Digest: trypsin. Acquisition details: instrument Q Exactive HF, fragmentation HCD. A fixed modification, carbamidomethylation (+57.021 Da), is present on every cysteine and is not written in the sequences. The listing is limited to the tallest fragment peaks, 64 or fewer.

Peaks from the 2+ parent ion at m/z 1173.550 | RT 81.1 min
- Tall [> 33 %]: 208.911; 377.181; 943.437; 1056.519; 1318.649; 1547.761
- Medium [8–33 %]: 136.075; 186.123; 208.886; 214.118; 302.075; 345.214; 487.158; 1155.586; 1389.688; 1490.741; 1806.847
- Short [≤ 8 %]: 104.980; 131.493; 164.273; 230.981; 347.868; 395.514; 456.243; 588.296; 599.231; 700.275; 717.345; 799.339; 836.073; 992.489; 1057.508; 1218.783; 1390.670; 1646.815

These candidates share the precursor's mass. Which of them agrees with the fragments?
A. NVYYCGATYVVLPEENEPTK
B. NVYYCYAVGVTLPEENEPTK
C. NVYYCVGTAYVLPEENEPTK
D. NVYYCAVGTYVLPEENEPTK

The answer is C, NVYYCVGTAYVLPEENEPTK. b and y ion matches: 11 for A, 10 for B, 16 for C and 12 for D.

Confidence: 0.99
Peak assignments: imm Y at 136.08, a2 at 186.12, b2 at 214.12, y3 at 345.21, b3 at 377.18, y4-H2O at 456.24, y5 at 588.30, internal PEENE at 599.23, b5 at 700.28, y6 at 717.35, b6 at 799.34, y8 at 943.44, y9 at 1056.52, y10 at 1155.59, y11 at 1318.65, y12 at 1389.69, y13 at 1490.74, y14 at 1547.76, y15 at 1646.82, y16 at 1806.85